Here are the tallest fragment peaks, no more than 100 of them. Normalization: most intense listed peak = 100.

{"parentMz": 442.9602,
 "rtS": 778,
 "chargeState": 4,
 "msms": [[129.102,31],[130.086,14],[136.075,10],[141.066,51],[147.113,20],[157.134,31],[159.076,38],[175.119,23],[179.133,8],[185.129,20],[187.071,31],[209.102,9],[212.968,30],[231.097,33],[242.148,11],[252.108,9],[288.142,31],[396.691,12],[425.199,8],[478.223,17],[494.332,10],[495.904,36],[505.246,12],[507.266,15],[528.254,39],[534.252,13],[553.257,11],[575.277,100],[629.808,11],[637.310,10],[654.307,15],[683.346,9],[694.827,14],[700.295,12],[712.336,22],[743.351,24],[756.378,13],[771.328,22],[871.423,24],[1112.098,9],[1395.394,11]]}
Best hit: ADPPMAHVTHHPSSER
Reliability: confident
Modified residues: none
Molecular formula: C74H113N25O24S
Calculated mass: 1767.8111 Da
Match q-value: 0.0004
Measured neutral mass: 1767.812 Da
Order not fixed by the main ion series: A1-D2, M5-T9, S13-E15
Fragment assignments: y1 = 175.119, y4 = 478.223, y5 = 575.277, y5++ = 288.142, y6 = 712.336, y7++ = 425.199, y12++ = 694.827, y13++ = 743.351, y13+++ = 495.904, y14+++ = 528.254, b2 = 187.071, a2 = 159.076, int. AH = 209.102, int. PPMAH = 534.252, int. PMAHVT = 637.310

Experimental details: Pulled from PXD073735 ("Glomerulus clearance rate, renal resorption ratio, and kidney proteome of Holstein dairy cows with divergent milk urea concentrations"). The sample was taken from Bos taurus. Sample conditions: strain: German Holstein; material: kidney cortex and medulla; medium: total mixed ration, 15% crude protein. Protein cleavage by trypsin. The experiment used Q Exactive HF as its mass spectrometer.